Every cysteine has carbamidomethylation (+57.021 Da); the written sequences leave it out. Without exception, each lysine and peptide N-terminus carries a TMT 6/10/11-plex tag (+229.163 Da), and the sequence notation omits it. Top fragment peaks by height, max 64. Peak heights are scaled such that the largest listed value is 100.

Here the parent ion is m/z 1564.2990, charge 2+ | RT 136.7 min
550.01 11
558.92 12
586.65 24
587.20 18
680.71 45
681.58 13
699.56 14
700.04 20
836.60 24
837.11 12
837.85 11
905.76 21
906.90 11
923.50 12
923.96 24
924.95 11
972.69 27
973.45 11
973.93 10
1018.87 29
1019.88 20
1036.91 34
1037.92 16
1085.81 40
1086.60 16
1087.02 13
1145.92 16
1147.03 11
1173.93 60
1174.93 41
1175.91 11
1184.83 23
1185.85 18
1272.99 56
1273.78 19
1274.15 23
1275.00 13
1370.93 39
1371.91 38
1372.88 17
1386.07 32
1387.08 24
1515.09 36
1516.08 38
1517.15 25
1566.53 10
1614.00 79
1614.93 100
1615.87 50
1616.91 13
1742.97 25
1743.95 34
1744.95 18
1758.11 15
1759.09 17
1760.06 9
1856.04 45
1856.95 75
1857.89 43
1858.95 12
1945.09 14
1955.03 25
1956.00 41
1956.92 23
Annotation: [(680.71, "y5"), (972.69, "y7"), (1085.81, "y8"), (1184.83, "y9"), (1370.93, "y10"), (1614.00, "y12"), (1742.97, "y13"), (1856.04, "y14"), (586.65, "b3"), (699.56, "b4"), (836.60, "b5"), (1036.91, "b7"), (1173.93, "b8"), (1272.99, "b9"), (1386.07, "b10"), (1515.09, "b11"), (1758.11, "b13"), (905.76, "b6-H2O"), (1018.87, "b7-H2O"), (1145.92, "a8"), (906.90, "b6-H2O isotope"), (1037.92, "b7 isotope"), (1174.93, "b8 isotope"), (1185.85, "y9 isotope"), (1371.91, "y10 isotope"), (1387.08, "b10 isotope"), (1516.08, "b11 isotope"), (1759.09, "b13 isotope")]
Proposed peptide: LNELHSLHVLEGWWVLYEMPNYR 99%
Mods: only the fixed ones
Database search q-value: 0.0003
Protein: Crystallin, gamma A (CRYGA, A0A452DIQ3)
Species: Bos taurus
Observed mass: 3126.583 Da
Residues the ladder does not order: L1-E3, S6-L7, G12-W13, Y17-E18, M19-R23

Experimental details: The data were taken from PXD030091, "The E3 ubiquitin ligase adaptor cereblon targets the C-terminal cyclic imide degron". Species in the dataset: Homo sapiens and Bos taurus. Experimental condition: material: eye lens; extract: tryptic peptides, high-pH reversed-phase fraction; fraction: 4. Digested with trypsin. Setup: Orbitrap Fusion Lumos, CID. Low-resolution MS/MS; allow 0.5 m/z on fragment masses.